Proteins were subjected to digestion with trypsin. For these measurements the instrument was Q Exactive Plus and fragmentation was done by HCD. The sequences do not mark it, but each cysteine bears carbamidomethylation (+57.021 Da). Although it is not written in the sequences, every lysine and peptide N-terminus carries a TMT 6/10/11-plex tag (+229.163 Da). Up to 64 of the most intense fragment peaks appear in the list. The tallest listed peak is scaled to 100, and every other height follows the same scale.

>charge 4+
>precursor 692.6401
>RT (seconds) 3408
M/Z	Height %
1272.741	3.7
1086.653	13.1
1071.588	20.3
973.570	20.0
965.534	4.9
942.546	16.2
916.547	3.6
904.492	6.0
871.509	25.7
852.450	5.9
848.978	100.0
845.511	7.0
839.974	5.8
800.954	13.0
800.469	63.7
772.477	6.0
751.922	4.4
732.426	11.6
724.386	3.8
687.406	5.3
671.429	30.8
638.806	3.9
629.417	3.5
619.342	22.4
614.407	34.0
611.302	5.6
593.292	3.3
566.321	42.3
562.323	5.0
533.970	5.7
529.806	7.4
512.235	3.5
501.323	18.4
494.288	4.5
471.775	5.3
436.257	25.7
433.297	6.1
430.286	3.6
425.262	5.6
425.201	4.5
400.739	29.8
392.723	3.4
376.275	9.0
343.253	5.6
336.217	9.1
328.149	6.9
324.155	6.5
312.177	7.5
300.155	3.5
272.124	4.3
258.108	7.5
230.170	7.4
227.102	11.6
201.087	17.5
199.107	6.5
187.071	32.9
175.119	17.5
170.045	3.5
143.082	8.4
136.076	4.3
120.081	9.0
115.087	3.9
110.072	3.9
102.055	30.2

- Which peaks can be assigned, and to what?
    175.119 y1 +R
  312.177 y2 +H
  425.262 y3 +L
  562.323 y4 +H
  619.342 y5 +G
  732.426 y6 +L
  845.511 y7 +L
  916.547 y8 +A
  973.570 y9 +G
  1086.653 y10 +L
  1272.741 y12 +SV
  687.406 y13(2+) +T
  751.922 y14(2+) +E
  533.970 y15(3+) +P
  848.978 y16(2+) +P
  566.321 y16(3+)
  343.253 b1 +L
  430.286 b2 +S
  501.323 b3 +A
  614.407 b4 +L
  671.429 b5 +G
  800.469 b6 +E
  871.509 b7 +A
  942.546 b8 +A
  1071.588 b9 +E
  839.974 y16-H2O(2+)
  904.492 y17-H2O(2+)
  772.477 a6
  115.087 internal-AA-CO
  143.082 internal-AA
  187.071 internal-GE
  199.107 internal-EP-CO
  201.087 internal-EA
  227.102 internal-EP
  258.108 internal-GEA
  272.124 internal-EAA
  300.155 internal-LGE
  324.155 internal-EPP
  328.149 internal-PET
  425.201 internal-PPET
  512.235 internal-PPETS
  611.302 internal-PPETSV
  102.055 E immonium
  110.072 H immonium
  230.170 intact tag

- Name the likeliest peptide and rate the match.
  LSALGEAAEPPETSVLGALLGHLHR (confidence 0.99)

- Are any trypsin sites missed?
  Zero.

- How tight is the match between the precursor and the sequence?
  Theoretical m/z 692.6381; mass error +3.0 ppm.